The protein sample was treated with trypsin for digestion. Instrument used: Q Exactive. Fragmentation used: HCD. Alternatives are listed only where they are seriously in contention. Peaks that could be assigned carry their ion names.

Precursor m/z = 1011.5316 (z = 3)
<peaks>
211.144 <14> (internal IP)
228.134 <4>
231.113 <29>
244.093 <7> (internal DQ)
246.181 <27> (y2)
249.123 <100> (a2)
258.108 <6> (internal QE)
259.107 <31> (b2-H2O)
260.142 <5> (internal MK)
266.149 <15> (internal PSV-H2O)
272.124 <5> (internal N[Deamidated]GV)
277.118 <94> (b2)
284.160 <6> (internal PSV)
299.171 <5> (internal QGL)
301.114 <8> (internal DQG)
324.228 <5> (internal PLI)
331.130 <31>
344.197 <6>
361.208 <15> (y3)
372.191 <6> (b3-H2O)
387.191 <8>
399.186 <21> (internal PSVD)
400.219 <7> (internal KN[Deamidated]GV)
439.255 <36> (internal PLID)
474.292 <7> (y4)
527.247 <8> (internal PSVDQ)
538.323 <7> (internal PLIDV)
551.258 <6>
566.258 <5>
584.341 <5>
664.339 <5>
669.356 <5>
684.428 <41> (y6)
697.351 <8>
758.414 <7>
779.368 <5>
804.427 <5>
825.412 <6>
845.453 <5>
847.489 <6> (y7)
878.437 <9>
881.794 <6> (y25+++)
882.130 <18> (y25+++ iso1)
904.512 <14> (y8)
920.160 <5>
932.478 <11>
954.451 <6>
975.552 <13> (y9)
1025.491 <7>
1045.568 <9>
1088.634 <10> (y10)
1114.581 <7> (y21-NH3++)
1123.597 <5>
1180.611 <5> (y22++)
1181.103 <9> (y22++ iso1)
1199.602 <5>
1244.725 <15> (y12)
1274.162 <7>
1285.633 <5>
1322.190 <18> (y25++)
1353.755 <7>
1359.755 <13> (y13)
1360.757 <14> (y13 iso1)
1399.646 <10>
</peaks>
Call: EFIPSVDQGLQEAMKN[Deamidated]GVLAGYPLIDVK (0.98)
Chemical formula: C137H218N32O43S
Monoisotopic mass: 3031.5576 Da
Intensity explained: 73%
Cleavages seen: 13 of 27
Precursor neutral mass: 3031.573 Da
Order not fixed by the main ion series: E1-F2, P4-V6, D7-K15, G17-V18, P23-L24, V27-K28